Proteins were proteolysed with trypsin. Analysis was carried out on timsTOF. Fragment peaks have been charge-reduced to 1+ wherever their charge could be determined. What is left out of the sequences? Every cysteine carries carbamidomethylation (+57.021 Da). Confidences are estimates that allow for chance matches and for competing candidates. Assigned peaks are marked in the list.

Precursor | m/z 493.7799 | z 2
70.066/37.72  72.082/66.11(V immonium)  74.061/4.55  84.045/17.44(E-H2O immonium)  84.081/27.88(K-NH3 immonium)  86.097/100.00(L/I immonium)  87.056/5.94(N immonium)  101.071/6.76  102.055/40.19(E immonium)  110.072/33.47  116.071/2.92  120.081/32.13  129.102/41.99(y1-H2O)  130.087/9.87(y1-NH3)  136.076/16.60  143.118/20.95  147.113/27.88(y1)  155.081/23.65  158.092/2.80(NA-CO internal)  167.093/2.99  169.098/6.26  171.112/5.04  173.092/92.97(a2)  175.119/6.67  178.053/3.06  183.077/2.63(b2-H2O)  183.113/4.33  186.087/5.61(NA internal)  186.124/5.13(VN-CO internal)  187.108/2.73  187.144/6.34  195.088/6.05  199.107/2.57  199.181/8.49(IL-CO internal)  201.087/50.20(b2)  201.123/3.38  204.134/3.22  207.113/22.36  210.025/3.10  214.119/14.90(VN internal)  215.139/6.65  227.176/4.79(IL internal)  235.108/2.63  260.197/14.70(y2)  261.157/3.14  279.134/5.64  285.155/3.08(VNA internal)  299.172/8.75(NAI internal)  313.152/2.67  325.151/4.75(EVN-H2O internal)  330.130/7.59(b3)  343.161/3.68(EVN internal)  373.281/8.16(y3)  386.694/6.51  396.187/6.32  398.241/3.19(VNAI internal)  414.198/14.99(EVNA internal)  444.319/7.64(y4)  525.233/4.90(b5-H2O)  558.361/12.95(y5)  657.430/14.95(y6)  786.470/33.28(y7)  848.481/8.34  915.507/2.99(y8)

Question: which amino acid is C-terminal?
Lysine, written K.

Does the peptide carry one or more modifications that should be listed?
Modifications to report: none.

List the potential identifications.
AEEVNAILK
Match confidence: 0.99
Next best: none found

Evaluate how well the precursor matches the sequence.
Since the calculated m/z is 493.7795, the error works out to +0.8 ppm.

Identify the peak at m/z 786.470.
m/z: 786.470 | Ion: y7 | Description: the last 7 residues (EVNAILK), charge 1+

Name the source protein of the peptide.
Receptor-type tyrosine-protein phosphatase-like N (Ptprn, Q60673), residues 967 to 975; number of other genes with the same peptide: 1.